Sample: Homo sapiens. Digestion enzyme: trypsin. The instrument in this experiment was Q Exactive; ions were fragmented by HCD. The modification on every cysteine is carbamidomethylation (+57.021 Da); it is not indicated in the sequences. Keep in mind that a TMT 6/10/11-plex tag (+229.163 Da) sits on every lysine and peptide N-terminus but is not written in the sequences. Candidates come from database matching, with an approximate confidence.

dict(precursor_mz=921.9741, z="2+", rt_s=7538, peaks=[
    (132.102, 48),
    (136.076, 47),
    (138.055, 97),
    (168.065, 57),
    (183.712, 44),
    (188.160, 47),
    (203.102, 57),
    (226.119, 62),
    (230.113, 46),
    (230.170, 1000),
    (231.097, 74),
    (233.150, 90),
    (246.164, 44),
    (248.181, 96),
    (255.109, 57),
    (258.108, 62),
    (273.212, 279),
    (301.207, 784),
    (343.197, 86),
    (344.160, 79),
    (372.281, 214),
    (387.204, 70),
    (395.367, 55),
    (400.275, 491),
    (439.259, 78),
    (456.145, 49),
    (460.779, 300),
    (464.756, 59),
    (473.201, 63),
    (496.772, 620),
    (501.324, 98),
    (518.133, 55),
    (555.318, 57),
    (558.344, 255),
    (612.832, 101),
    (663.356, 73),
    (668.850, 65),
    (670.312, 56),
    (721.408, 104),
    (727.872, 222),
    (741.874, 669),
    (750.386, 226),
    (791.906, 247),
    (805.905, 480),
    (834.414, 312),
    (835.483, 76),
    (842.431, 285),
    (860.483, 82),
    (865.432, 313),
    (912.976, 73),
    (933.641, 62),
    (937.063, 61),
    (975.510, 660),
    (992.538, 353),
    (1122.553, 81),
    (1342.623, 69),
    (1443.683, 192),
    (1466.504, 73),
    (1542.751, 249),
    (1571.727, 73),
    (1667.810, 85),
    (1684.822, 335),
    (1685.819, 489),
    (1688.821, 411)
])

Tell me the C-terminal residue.
Leucine or isoleucine (L/I).

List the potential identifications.
AVTGYRDPYTEQTI (almost certain)

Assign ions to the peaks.
132.102 (y_1) | 233.150 (y_2) | 1122.553 (y_9) | 1342.623 (y_11) | 1443.683 (y_12) | 1542.751 (y_13) | 301.207 (b_1) | 400.275 (b_2) | 501.324 (b_3) | 558.344 (b_4) | 721.408 (b_5) | 992.538 (b_7) | 496.772 (b_7++) | 741.874 (b_11++) | 805.905 (b_12++) | 343.197 (y_3-H2O) | 860.483 (b_6-NH3) | 975.510 (b_7-NH3) | 273.212 (a_1) | 372.281 (a_2) | 912.976 (precursor-H2O++) | 203.102 (TE-CO internal) | 230.113 (QT internal) | 231.097 (TE internal) | 258.108 (EQ internal) | 136.076 (imm(Y)) | 230.170 (intact tag)